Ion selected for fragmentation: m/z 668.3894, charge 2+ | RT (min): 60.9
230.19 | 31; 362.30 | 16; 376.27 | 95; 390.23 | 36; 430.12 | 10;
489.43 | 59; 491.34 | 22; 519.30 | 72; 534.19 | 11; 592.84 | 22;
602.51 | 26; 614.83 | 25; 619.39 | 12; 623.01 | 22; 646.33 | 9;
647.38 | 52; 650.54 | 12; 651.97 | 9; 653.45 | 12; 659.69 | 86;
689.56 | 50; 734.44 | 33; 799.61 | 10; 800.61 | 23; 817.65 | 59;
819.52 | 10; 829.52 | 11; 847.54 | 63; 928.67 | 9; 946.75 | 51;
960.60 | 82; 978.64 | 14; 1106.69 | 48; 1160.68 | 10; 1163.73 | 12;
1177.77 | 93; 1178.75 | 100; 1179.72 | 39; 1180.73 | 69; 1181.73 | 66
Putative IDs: {"[+229.1629]-C[+57.0215]EQSLLK[+229.1629]": 0.99}
Mods: a TMT 6/10/11-plex tag on the N-terminus, carbamidomethylation on C1 and a TMT 6/10/11-plex tag on K7; Calculated mass: 1334.7634 Da; Cleavages seen: 6 of 6; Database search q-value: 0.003; Organism: Homo sapiens
Peak identities: {"362.30": "a1", "376.27": "y1", "390.23": "b1", "489.43": "y2", "491.34": "a2", "519.30": "b2", "602.51": "y3", "619.39": "a3", "647.38": "b3", "659.69": "parent-H2O²⁺", "689.56": "y4", "734.44": "b4", "799.61": "y5-H2O", "800.61": "y5-NH3", "817.65": "y5", "819.52": "a5", "829.52": "b5-H2O", "847.54": "b5", "928.67": "y6-H2O", "946.75": "y6", "960.60": "b6"}

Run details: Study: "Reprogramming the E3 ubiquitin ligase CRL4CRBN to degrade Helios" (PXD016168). Organism: Homo sapiens. Sample conditions: run type: fraction series; strain: Jurkat; material: cells; health: T-cell acute lymphoblastic leukemia cell line; time: 4 hours; tmt channels: vehicle (DMSO) x3, ALV1 1 µM, ALV2 1 µM; fraction: 20. The digesting enzyme was trypsin. MS/MS on Orbitrap Fusion Lumos, fragmentation by CID. Low-resolution MS/MS; allow 0.5 m/z on fragment masses.